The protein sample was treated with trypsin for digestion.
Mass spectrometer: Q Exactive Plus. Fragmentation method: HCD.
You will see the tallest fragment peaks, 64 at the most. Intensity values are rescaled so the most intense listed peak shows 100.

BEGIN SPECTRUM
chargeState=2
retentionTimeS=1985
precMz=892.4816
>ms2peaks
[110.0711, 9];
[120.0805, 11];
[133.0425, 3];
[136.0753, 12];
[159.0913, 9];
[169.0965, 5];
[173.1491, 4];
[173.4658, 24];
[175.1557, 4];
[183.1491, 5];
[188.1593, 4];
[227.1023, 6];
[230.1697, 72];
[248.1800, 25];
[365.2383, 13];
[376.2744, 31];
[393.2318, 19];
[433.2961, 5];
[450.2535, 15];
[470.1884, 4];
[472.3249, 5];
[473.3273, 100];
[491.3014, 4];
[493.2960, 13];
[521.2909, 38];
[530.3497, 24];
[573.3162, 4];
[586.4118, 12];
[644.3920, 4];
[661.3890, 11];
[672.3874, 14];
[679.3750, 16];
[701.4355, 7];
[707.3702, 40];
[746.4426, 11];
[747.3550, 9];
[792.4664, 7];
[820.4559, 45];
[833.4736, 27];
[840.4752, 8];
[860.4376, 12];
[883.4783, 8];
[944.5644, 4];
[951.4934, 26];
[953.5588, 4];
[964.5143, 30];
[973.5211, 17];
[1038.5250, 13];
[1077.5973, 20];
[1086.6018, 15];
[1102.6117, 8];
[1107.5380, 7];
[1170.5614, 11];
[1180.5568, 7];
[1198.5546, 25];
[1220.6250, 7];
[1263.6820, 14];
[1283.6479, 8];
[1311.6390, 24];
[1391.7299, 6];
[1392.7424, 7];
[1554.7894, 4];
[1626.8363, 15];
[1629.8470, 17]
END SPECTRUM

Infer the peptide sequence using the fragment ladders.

The uncharged mass of the precursor at m/z 892.4816 (2+) is 1782.949 Da.

y ions in order from the C-terminus, measured from water plus a proton (19.018):
y1 376.2744: +357.2566 = K(+229.16)
y2 473.3273: +97.0529 = P
y3 586.4118: +113.0845 = L/I
y4 746.4426: +160.0308 = C(+57.02)
y5 833.4736: +87.0310 = S
y6 964.5143: +131.0407 = M
y7 1077.5973: +113.0830 = L/I
y8 1263.6820: +186.0847 = W
y? 1391.7299: +128.0479 = a mass that would fit Q, or A + G
Gap between the last y ion and the whole peptide (MH+): 392.23 = Y with the terminal +229.16

From a start of one proton (1.007), the b ions read from the N-terminal end:
b1 393.2318: +392.2245 = Y with the terminal +229.16
b2 450.2535: +57.0217 = G
b3 521.2909: +71.0374 = A
b4 707.3702: +186.0793 = W
b5 820.4559: +113.0857 = L/I
b6 951.4934: +131.0375 = M
b7 1038.5250: +87.0316 = S
b8 1198.5546: +160.0296 = C(+57.02)
b9 1311.6390: +113.0844 = L/I
What remains between the final b ion and the whole peptide (MH+, less water)? 454.31 = a mass that would fit K(+229.16) + P

The spectrum is assigned to (+229.16)-YGAWLMSC(+57.02)LPK(+229.16), calculated mass 1782.957 Da. The masses do not tell L from I, so that choice is not read from the ladders.

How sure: high
Ions assigned: 376.2744: y(1) +K(+229.16) | 473.3273: y(2) +P | 586.4118: y(3) +L | 746.4426: y(4) +C(+57.02) | 833.4736: y(5) +S | 964.5143: y(6) +M | 1077.5973: y(7) +L | 1263.6820: y(8) +W | 1391.7299: y(10) +GA | 393.2318: b(1) +(+229.16)-Y | 450.2535: b(2) +G | 521.2909: b(3) +A | 707.3702: b(4) +W | 820.4559: b(5) +L | 951.4934: b(6) +M | 1038.5250: b(7) +S | 1198.5546: b(8) +C(+57.02) | 1311.6390: b(9) +L | 365.2383: a(1) | 493.2960: a(3) | 679.3750: a(4) | 1170.5614: a(8) | 1283.6479: a(9) | 883.4783: precursor-H2O 2+ | 133.0425: imm. C(cam) | 136.0753: imm. Y | 159.0913: imm. W | 230.1697: whole tag | 1392.7424: y(10) 13C